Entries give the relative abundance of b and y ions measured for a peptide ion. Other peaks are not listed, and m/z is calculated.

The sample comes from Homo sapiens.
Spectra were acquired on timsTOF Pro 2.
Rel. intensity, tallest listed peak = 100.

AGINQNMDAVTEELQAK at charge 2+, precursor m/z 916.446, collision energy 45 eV
Mz 459.293, height 11.8, ion y4
Mz 484.251, height 88.1, ion b5
Mz 588.335, height 51.3, ion y5
Mz 598.294, height 86.9, ion b6
Mz 818.425, height 61.9, ion y7
Mz 844.362, height 71.0, ion b8
Mz 917.494, height 68.4, ion y8
Mz 988.531, height 48.7, ion y9
Mz 1103.558, height 100.0, ion y10
Mz 1115.515, height 98.7, ion b11
Mz 1244.558, height 30.3, ion b12
Mz 1348.641, height 55.3, ion y12

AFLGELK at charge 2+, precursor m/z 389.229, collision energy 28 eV
Mz 219.113, height 37.6, ion b2
Mz 260.197, height 29.7, ion y2
Mz 389.239, height 32.8, ion y3
Mz 446.261, height 43.5, ion y4
Mz 559.345, height 100.0, ion y5
Mz 706.413, height 57.9, ion y6

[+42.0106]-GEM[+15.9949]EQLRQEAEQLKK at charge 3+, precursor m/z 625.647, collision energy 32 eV
Mz 275.208, height 75.9, ion y2
Mz 376.117, height 28.3, ion b3
Mz 451.705, height 36.9, ion b7^2
Mz 505.160, height 88.8, ion b4
Mz 515.735, height 54.0, ion b8^2
Mz 516.350, height 27.8, ion y4
Mz 565.320, height 100.0, ion y9^2
Mz 580.256, height 55.6, ion b9^2
Mz 615.775, height 39.0, ion b10^2
Mz 621.862, height 50.2, ion y10^2
Mz 633.218, height 49.2, ion b5
Mz 645.393, height 47.1, ion y5
Mz 680.296, height 59.9, ion b11^2
Mz 685.891, height 97.9, ion y11^2
Mz 716.430, height 36.9, ion y6
Mz 746.303, height 38.5, ion b6
Mz 750.412, height 80.2, ion y12^2
Mz 823.930, height 60.4, ion y13^2
Mz 845.473, height 6.4, ion y7
Mz 888.451, height 40.6, ion y14^2
Mz 902.404, height 44.9, ion b7
Mz 973.531, height 41.2, ion y8
Mz 1030.462, height 20.3, ion b8
Mz 1159.505, height 33.2, ion b9
Mz 1230.542, height 11.2, ion b10

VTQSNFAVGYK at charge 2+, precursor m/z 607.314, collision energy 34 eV
Mz 201.123, height 6.1, ion b2
Mz 310.176, height 12.3, ion y2
Mz 329.182, height 4.5, ion b3
Mz 367.198, height 32.5, ion y3
Mz 416.214, height 4.1, ion b4
Mz 466.266, height 32.0, ion y4
Mz 530.257, height 6.6, ion b5
Mz 537.303, height 49.7, ion y5
Mz 677.325, height 6.7, ion b6
Mz 684.372, height 21.6, ion y6
Mz 748.362, height 7.8, ion b7
Mz 798.414, height 35.8, ion y7
Mz 847.431, height 4.2, ion b8
Mz 885.446, height 100.0, ion y8
Mz 904.452, height 3.5, ion b9
Mz 1013.505, height 62.6, ion y9
Mz 1067.516, height 3.1, ion b10
Mz 1114.553, height 19.2, ion y10

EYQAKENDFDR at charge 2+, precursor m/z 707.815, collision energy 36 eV
Mz 293.113, height 60.4, ion b2
Mz 437.214, height 67.7, ion y3
Mz 552.241, height 62.5, ion y4
Mz 666.284, height 100.0, ion y5
Mz 749.346, height 29.2, ion b6
Mz 795.327, height 42.7, ion y6
Mz 923.422, height 55.2, ion y7
Mz 978.416, height 58.3, ion b8
Mz 994.459, height 61.5, ion y8
Mz 1122.517, height 56.2, ion y9

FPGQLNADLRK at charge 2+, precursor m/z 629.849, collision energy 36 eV
Mz 245.128, height 27.2, ion b2
Mz 302.150, height 31.1, ion b3
Mz 303.214, height 10.1, ion y2
Mz 416.298, height 89.7, ion y3
Mz 430.208, height 18.2, ion b4
Mz 531.325, height 31.4, ion y4
Mz 543.293, height 31.1, ion b5
Mz 602.362, height 36.5, ion y5
Mz 657.336, height 5.0, ion b6
Mz 716.405, height 87.7, ion y6
Mz 728.373, height 24.9, ion b7
Mz 829.489, height 100.0, ion y7
Mz 843.400, height 70.5, ion b8
Mz 956.484, height 13.0, ion b9
Mz 957.548, height 35.2, ion y8
Mz 1014.569, height 88.3, ion y9
Mz 1111.622, height 57.9, ion y10
Mz 1112.585, height 12.8, ion b10

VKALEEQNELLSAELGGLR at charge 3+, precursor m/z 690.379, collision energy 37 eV
Mz 299.208, height 31.2, ion b3
Mz 399.721, height 47.1, ion b7^2
Mz 402.246, height 25.3, ion y4
Mz 412.292, height 18.1, ion b4
Mz 515.330, height 19.5, ion y5
Mz 521.264, height 43.4, ion b9^2
Mz 541.334, height 37.1, ion b5
Mz 644.373, height 42.5, ion y6
Mz 670.377, height 31.7, ion b6
Mz 715.410, height 64.3, ion y7
Mz 777.904, height 42.1, ion b14^2
Mz 798.436, height 12.2, ion b7
Mz 802.442, height 100.0, ion y8
Mz 912.479, height 36.6, ion b8
Mz 915.526, height 24.4, ion y9
Mz 1028.610, height 25.3, ion y10
Mz 1041.521, height 65.1, ion b9
Mz 1154.605, height 30.8, ion b10
Mz 1157.652, height 23.5, ion y11
Mz 1267.689, height 5.4, ion b11
Mz 1271.695, height 20.8, ion y12
Mz 1354.721, height 21.7, ion b12

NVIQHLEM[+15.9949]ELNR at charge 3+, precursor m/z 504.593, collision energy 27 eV
Mz 402.246, height 41.9, ion y3
Mz 529.258, height 59.3, ion y8^2
Mz 531.289, height 43.7, ion y4
Mz 592.320, height 15.0, ion b5
Mz 593.288, height 100.0, ion y9^2
Mz 649.830, height 79.6, ion y10^2
Mz 678.324, height 38.9, ion y5
Mz 699.364, height 39.5, ion y11^2
Mz 807.367, height 25.1, ion y6
Mz 834.447, height 33.5, ion b7
Mz 920.451, height 41.3, ion y7
Mz 1057.510, height 45.5, ion y8